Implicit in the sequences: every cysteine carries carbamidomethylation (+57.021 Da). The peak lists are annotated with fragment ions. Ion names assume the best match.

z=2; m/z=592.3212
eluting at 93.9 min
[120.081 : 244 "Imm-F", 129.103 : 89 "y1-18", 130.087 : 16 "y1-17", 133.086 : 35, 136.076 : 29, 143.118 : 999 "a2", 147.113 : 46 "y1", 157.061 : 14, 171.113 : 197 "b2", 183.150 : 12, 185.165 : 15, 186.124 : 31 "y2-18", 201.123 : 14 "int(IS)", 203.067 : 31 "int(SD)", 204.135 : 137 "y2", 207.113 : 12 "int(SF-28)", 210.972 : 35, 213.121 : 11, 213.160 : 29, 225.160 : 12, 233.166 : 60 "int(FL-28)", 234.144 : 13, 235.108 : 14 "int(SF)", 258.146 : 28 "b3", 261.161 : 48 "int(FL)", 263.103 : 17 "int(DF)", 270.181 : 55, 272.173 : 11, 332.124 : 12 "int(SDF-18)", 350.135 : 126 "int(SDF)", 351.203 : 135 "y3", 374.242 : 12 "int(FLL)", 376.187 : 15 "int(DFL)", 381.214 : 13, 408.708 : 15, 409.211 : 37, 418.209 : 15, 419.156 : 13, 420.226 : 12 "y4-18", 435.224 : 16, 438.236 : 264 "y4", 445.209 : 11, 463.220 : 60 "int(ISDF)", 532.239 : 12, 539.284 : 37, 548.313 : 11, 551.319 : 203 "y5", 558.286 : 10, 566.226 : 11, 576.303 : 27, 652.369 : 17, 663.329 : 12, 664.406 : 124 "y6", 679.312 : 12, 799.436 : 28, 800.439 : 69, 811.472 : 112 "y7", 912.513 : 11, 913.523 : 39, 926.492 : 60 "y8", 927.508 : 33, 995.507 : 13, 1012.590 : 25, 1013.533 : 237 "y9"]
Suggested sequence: GISDFLLSFGK (prob. 99%)
Formula: C56H86N12O16
Theoretical neutral mass: 1182.6285 Da
Mass error: -0.5 ppm
Matched intensity: 82%
Backbone bonds with an ion: 9 of 10
Source protein: Cytosol non-specific dipeptidase (pepD, Q189Q4)
Location: 32-42
Precursor neutral mass: 1182.628 Da
Order taken from the database: G1-I2
Further peaks fit a co-eluting peptide: GLVIFLGTFSK, 2+, precursor 591.35. Ions: y2 234.144, b3 270.181, y3 381.214, y5 539.284, y6 652.369, y7 799.436

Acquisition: Biological source: Clostridioides difficile 630. Experimental condition: strain: 630; material: spores; extract: total spore proteins, urea 8 M. Cleavage enzyme: trypsin. Data were collected with HCD fragmentation on Q Exactive HF.